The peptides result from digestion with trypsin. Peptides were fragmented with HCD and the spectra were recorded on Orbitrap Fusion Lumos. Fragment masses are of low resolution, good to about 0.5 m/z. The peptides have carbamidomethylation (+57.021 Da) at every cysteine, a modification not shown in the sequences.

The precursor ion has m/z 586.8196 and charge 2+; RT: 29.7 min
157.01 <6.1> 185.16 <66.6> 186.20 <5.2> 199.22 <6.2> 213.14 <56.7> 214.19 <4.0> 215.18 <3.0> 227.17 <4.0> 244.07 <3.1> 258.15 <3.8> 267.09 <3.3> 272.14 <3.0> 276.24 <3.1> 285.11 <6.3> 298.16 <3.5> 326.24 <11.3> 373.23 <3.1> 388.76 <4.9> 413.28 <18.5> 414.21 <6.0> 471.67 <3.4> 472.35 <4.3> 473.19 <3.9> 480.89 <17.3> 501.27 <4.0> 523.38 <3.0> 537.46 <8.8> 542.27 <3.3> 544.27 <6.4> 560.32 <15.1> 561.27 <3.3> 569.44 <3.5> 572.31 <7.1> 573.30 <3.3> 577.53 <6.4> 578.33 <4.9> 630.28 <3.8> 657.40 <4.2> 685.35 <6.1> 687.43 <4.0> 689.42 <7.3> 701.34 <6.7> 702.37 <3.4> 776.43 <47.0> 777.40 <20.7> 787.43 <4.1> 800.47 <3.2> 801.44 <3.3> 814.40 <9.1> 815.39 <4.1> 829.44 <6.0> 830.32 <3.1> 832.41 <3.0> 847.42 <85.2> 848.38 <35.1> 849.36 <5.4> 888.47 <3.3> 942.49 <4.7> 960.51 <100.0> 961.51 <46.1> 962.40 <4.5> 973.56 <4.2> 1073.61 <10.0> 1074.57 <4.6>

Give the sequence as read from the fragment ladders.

Given a precursor m/z of 586.8196 and a charge of 2+, the neutral mass equals 1171.625 Da.

y ladder as read from the C-terminus, with water plus a proton (19.018) as the base:
y2 276.24: +257.22 = a mass that would fit A + W, or C(+57.02) + P, or E + K/Q, or R + T
y3 413.28: +137.04 = H
y4 560.32: +147.04 = F
y5 689.42: +129.10 = E
y6 776.43: +87.01 = S
y7 847.42: +70.99 = A
y8 960.51: +113.09 = L/I
y9 1073.61: +113.10 = L/I
From the last y ion to the whole peptide (MH+): 99.02 = V

b series, reading in from the N-terminus, initial value a proton (1.007):
b2 213.14: +212.13 = a mass that would fit D + P, or L/I + V
b3 326.24: +113.10 = L/I

Together the steps give VLLASEFH<gap 257.22>, with each open stretch written as its mass. Read L as L or I.

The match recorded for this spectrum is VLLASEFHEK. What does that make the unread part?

The gap of 257.22 is EK, calculated 257.138.
The whole peptide comes to 1171.624 Da, against 1171.625 measured.

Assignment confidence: very strong, 99%
Assignments: 185.16 -> a2; 213.14 -> b2; 258.15 -> y2-H2O; 276.24 -> y2; 326.24 -> b3; 388.76 -> y6^2; 413.28 -> y3; 414.21 -> y3 iso1; 480.89 -> y8^2; 537.46 -> y9^2; 542.27 -> y4-H2O; 560.32 -> y4; 561.27 -> y4 iso1; 689.42 -> y5; 776.43 -> y6; 777.40 -> y6 iso1; 829.44 -> y7-H2O; 847.42 -> y7; 848.38 -> y7 iso1; 942.49 -> y8-H2O; 960.51 -> y8; 961.51 -> y8 iso1; 1073.61 -> y9; 1074.57 -> y9 iso1